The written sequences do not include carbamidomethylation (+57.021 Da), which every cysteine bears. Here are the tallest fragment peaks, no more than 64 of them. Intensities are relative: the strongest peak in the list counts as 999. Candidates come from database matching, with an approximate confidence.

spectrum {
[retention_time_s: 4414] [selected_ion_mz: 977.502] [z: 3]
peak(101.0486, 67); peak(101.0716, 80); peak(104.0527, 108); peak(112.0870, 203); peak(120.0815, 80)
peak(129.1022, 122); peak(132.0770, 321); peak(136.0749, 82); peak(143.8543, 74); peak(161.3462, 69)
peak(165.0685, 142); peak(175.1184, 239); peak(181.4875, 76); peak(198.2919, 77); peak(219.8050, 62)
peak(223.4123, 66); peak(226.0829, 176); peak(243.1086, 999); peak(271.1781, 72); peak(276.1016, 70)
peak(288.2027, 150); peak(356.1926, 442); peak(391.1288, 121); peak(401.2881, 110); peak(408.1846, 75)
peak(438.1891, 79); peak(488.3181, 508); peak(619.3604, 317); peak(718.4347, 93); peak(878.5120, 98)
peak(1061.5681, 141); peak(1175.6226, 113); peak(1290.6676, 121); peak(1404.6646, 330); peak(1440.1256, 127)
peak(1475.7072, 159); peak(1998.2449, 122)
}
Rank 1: NQILSNTGIAMLAQANN[Deamidated]NSQQVMSLLR 70%; NQILSNTGIAMLAQAN[Deamidated]NNSQQVMSLLR 15%; NQILSNTGIAMLAQANNN[Deamidated]SQQVMSLLR 5%
Too few site-determining ions to place the modification firmly.
From protein: Flagellin (TPE_2205, S6A8Z3) | Position in protein: 254-280
Peaks accounted for under the best match: 101.0716 imm Q, 104.0527 imm M, 112.0870 imm R-NH3, 175.1184 y1, 226.0829 b2-NH3, 243.1086 b2, 271.1781 y2-NH3, 288.2027 y2, 356.1926 b3, 401.2881 y3, 488.3181 y4, 619.3604 y5, 718.4347 y6, 1061.5681 y9, 1175.6226 y10, 1290.6676 y11, 1404.6646 y12, 1475.7072 y13

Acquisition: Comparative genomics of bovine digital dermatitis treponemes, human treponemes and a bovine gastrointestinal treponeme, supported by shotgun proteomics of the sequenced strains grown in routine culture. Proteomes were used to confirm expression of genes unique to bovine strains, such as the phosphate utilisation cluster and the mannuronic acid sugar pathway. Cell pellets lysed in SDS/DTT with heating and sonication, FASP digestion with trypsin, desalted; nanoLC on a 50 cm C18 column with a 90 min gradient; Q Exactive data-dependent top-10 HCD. Conditions of this sample: organism: Treponema pedis; material: cell pellet. The enzyme used for digestion was trypsin. Source instrument: Q Exactive.